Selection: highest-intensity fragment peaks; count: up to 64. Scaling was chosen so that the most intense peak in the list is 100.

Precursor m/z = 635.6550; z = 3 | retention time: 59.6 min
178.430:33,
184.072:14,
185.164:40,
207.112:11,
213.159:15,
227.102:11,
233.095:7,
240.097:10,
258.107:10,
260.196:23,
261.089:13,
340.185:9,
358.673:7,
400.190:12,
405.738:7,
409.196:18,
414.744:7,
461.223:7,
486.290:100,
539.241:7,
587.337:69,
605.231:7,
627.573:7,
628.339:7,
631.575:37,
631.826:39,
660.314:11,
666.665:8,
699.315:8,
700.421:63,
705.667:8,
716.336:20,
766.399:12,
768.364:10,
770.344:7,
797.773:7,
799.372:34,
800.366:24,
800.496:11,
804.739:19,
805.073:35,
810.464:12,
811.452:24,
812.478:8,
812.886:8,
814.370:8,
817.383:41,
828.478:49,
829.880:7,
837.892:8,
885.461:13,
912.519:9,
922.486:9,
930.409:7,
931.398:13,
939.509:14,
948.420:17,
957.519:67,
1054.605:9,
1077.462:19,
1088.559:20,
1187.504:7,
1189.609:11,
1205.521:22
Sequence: VIGNM(ox)GQTMEQLTPELK
ID confidence: 99%
Next best: none
Modifications: oxidation on M5
Precursor error: +2.5 ppm
Intensity explained: 64%
Cleavages seen: 9 of 16
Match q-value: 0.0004
Protein match: Apolipoprotein B-100 (APOB, P04114)
Residues: 491-507
Organism: Homo sapiens
Precursor neutral mass: 1903.943 Da
Peaks accounted for: 185.16: a2; 213.16: b2; 227.10: internal PE; 233.10: internal TM; 240.10: internal EQ-18; 258.11: internal EQ; 260.20: y2; 261.09: internal ME; 340.19: internal PEL; 405.74: y7-18^2; 414.74: y7^2; 486.29: y4; 587.34: y5; 699.32: b7-17; 700.42: y6; 716.34: b7; 799.37: b8-18; 810.46: y7-18; 811.45: y7-17; 817.38: b8; 828.48: y7; 837.89: y15-18^2; 930.41: b9-18; 931.40: b9-17; 939.51: y8-18; 948.42: b9; 957.52: y8; 1077.46: b10; 1088.56: y9; 1187.50: b11-18; 1189.61: y10; 1205.52: b11

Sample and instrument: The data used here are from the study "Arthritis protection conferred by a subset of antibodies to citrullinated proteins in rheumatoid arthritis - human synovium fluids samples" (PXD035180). Organism(s): Homo sapiens. Conditions of this sample: material: synovial fluid, immunoprecipitated; clinical group: rheumatoid arthritis. The peptides result from digestion with trypsin. The spectra come from Orbitrap Fusion Lumos, and fragmentation was by HCD.